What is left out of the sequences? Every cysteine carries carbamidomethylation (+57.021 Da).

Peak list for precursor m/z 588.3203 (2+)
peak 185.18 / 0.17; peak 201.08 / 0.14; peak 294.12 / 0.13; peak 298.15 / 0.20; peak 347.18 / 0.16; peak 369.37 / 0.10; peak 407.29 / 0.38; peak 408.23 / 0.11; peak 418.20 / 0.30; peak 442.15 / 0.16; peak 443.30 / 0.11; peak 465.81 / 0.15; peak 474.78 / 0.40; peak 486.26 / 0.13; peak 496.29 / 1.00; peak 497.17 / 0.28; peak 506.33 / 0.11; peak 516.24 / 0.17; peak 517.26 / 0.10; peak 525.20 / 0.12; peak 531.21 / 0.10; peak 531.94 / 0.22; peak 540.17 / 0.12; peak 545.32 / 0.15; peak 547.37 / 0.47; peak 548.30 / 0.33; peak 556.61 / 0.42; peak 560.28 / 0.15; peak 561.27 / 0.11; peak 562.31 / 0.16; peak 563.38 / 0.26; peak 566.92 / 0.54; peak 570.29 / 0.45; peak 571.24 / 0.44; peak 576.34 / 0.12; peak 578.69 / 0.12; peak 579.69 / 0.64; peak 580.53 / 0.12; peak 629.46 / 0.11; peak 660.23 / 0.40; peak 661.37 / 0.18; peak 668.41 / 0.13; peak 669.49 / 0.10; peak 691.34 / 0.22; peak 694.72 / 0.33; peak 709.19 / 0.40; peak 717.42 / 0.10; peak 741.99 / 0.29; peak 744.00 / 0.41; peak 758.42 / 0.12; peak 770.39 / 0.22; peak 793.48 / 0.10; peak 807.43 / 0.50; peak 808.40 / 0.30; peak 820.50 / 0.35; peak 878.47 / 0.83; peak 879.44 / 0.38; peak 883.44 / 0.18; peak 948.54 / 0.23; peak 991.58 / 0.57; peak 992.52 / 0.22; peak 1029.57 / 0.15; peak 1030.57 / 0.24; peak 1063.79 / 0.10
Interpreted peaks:
- y9++, 496.29
- y8, 878.47
- p-H2O++, 579.69
- y9, 991.58
- y7, 807.43
- y5, 547.37
- y6, 660.23
- y8 isotope, 879.44
- y4, 418.20
- y7 isotope, 808.40
- y9 isotope, 992.52
- y10++, 531.94
- b3, 298.15
- y6 isotope, 661.37
- b2, 185.18
- b5, 516.24
- y3, 347.18
- b10, 1029.57
- b7, 758.42
- b6, 629.46
- b4, 369.37
Interpretation: IALAM[Oxidation]IEAAEK
Confidence: very strong
Not ruled out: none close
Molecular formula: C51H90N12O17S | Share of listed intensity explained: 43% | Cleavages seen: 9 of 10 | From protein: Cysteine synthase (HNR31_003544, A0A7W0BZF2) | Protein positions: 48-58 | Organism: Thermaerobacillus caldiproteolyticus | Precursor neutral mass: 1174.626 Da | Order not fixed by the main ion series: A9-E10

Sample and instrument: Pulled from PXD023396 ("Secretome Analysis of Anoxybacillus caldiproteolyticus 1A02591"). The specimen is from Thermaerobacillus caldiproteolyticus. Culture supernatant after 12 h at 55°C in casein medium; proteins precipitated with TCA/acetone, denatured in guanidine-HCl, reduced, alkylated, trypsin digested, ZipTip C18 desalted; LC-MS/MS on LTQ Orbitrap Elite. Conditions of this sample: strain: 1A02591; material: culture supernatant (secretome); medium: casein medium (0.3% casein, 0.2% yeast extract, artificial seawater, pH 7.5); time: 12 h growth at 55°C; extract: TCA/acetone precipitated proteins, trypsin digest; genome: JAEILW000000000. Digestion protease: trypsin. Instrument used: LTQ Orbitrap Elite. Fragmentation used: CID. Low-resolution MS/MS; allow 0.5 m/z on fragment masses.